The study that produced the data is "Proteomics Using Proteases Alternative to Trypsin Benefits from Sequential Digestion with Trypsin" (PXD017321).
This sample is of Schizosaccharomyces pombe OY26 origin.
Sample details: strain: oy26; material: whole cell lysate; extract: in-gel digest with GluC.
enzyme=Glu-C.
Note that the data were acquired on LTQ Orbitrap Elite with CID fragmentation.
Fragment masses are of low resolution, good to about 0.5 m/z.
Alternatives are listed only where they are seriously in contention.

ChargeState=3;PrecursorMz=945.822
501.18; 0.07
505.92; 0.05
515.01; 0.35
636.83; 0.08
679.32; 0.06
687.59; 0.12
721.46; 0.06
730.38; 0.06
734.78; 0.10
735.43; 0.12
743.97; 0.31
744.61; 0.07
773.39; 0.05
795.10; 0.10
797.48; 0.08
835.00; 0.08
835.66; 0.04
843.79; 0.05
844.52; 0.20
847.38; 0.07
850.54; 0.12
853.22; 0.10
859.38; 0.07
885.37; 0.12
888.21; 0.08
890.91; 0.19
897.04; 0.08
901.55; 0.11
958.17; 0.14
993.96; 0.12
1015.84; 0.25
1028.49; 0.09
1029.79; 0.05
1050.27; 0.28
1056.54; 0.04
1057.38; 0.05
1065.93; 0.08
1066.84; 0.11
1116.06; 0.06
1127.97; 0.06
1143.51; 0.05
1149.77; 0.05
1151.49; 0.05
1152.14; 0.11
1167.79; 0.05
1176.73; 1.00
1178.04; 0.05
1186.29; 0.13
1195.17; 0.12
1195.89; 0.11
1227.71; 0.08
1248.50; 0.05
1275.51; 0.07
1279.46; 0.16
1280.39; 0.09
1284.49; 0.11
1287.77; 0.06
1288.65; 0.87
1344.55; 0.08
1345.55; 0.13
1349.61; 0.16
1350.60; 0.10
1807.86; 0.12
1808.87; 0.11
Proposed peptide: KVNSLRSGSVPFTITVDDITGNSWIE
ID confidence: very high
Lower-ranked matches: none
Chemical formula: C125H199N33O42
Theoretical neutral mass: 2834.4450 Da
Backbone bonds with an ion: 10 of 25
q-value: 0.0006
Measured neutral mass: 2834.444 Da
Order not shown by the fragments: K1-V10, P11-F12, V16-I19, G21-N22, S23-W24
Peak annotations:
515.01 b10++
636.83 b12++
687.59 b13++
743.97 b14++
773.39 y14-H2O++
835.00 b16-H2O++
901.55 b17++ or a9
1015.84 b19++
1028.49 b10
1065.93 b20++
1151.49 b22++
1186.29 b23-H2O++
1195.17 b23++ or y22-H2O++
1248.50 y11
1288.65 b24++
1344.55 b25++
1349.61 y12
1350.60 y12 M+1
1807.86 y16
1808.87 y16 M+1